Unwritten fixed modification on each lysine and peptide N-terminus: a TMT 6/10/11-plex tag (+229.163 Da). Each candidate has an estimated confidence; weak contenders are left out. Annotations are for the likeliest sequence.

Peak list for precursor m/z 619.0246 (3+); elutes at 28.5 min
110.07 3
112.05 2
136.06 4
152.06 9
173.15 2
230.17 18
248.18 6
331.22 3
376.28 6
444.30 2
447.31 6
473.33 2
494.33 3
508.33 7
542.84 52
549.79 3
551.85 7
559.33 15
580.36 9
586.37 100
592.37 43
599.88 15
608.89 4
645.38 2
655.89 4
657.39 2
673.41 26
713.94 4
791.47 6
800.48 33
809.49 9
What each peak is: 376.28 [y1 +K] | 447.31 [y2 +A] | 673.41 [y4 +PE] | 331.22 [b1 +T] | 444.30 [b2 +L] | 559.33 [b3 +D] | 508.33 [b5++ +VK] | 599.88 [y7-H3PO4++] | 657.39 [y8-H3PO4++] | 713.94 [y9-H3PO4++] | 542.84 [b6-H3PO4++] | 655.89 [b8-H3PO4++] | 586.37 [prec-H3PO4+++] | 230.17 [whole tag]
Match: TLDVKS[Phospho]PEAK, 99%
PTMs: phosphorylation on S6
Formula: C71[13C]12H143N15[15N]3O26P
Organism: Homo sapiens
Observed mass: 1854.052 Da
Residues whose order the peaks leave open: V4-K5, P7-E8

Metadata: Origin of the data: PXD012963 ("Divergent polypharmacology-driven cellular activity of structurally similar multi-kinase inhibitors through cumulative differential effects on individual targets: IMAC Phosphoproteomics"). Origin (species): Homo sapiens. Experimental condition: strain: NCI-H1155; material: cells; health: lung cancer cell line; dose: 1 µM; time: 3 h; extract: IMAC phosphopeptide enrichment; tmt channels: DMSO vehicle, foretinib, cabozantinib (duplicates each). The proteins underwent trypsin digestion. Instrument | Q Exactive.